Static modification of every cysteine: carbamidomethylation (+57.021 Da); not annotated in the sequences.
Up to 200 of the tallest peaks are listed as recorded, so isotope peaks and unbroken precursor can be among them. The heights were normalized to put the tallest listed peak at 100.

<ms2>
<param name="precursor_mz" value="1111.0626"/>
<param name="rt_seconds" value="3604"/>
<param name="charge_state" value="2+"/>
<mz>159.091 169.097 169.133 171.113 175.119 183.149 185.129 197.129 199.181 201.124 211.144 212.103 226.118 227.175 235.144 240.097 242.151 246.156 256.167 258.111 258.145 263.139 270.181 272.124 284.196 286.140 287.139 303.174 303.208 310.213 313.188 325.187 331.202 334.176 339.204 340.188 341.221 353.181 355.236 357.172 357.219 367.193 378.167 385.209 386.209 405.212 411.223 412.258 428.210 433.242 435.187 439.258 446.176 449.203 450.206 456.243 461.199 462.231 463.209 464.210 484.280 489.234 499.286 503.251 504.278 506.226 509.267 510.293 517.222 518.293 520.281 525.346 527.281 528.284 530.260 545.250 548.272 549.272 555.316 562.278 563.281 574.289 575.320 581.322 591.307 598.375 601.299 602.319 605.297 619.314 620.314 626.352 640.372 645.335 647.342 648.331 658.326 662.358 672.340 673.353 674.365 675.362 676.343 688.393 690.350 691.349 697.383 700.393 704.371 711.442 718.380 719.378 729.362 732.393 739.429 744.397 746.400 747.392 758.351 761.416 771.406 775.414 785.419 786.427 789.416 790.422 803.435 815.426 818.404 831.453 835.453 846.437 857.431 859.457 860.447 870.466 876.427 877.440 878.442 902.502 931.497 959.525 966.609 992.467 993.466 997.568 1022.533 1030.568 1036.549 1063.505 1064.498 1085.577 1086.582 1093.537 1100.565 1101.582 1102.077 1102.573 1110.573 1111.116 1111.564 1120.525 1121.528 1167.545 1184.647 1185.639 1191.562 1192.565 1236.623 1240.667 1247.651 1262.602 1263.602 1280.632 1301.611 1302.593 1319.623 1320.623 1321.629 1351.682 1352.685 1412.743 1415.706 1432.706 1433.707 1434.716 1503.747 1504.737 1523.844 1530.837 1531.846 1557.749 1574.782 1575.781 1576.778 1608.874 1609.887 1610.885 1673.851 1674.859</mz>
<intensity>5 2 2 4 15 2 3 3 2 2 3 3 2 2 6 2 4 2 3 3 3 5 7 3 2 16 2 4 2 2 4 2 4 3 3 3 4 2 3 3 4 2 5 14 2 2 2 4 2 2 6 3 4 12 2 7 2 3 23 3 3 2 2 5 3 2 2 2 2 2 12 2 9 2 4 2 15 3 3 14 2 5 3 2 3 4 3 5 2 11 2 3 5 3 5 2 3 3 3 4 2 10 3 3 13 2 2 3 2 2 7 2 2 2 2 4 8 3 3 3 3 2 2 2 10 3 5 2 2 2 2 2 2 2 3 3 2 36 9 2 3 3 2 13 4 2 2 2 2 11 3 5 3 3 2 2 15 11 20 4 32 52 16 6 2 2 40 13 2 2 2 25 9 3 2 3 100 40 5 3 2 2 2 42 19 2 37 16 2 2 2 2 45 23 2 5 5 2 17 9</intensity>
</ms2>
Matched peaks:
y1 +R 175.119
y2 +Q 303.174
y3 +C 463.209
y4 +V 562.278
y5 +L 675.362
y6 +A 746.400
y7 +M 877.440
y8 +D 992.467
y9 +A 1063.505
y10 +G 1120.525
y11 +A 1191.562
y12 +A 1262.602
y13 +G 1319.623
y14 +L 1432.706
y15 +A 1503.747
y16 +A 1574.782
y17 +V 1673.851
b2 +YV 263.139
b3 +D 378.167
b4 +G 435.187
b5 +L 548.272
b6 +V 647.342
b7 +A 718.380
b8 +A 789.416
b9 +L 902.502
b10 +G 959.525
b11 +A 1030.568
y4-NH3 545.250
y13-H2O 1301.611
y13-NH3 1302.593
y16-NH3 1557.749
b5-H2O 530.260
b8-H2O 771.406
a2 235.144
a5 520.281
a8 761.416
int(GL) 171.113
int(AL) 185.129
int(VAA) 242.151
int(AAL) 256.167
int(GLV) 270.181
int(VDG) 272.124
int(LVA) 284.196
int(DGL) 286.140
int(AALG) 313.188
int(GLVA) 341.221
int(LVAA) 355.236
int(VDGL) 385.209
int(VDGL) 13C 386.209
y3 13C 464.210
b5 13C 549.272
y4 13C 563.281
b7 13C 719.378
b8 13C 790.422
y7 13C 878.442
y8 13C 993.466
y10 13C 1121.528
y11 13C 1192.565
y12 13C 1263.602
y13 13C 1320.623
y13 13C2 1321.629
y14 13C 1433.707
y14 13C2 1434.716
y16 13C 1575.781
y16 13C2 1576.778
y17 13C 1674.859
Sequence: YVDGLVAALGAAGADMALVCQR, 99%
Chemical formula: C95H157N27O30S2 | Theoretical neutral mass: 2220.1031 Da | Precursor error: +3.4 ppm | Bonds covered: 20 of 21 | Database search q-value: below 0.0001 | From protein: Glycosyl transferase (FRAAL1253, Q0RRA6) | Species: Frankia alni | Precursor neutral mass: 2220.111 Da | Order not fixed by the main ion series: Y1-V2

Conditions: This one is from Frankia alni ACN14a. Conditions of this sample: strain: ACN14a. Proteins were cut into peptides with trypsin. Tandem mass spectra were obtained on Q Exactive.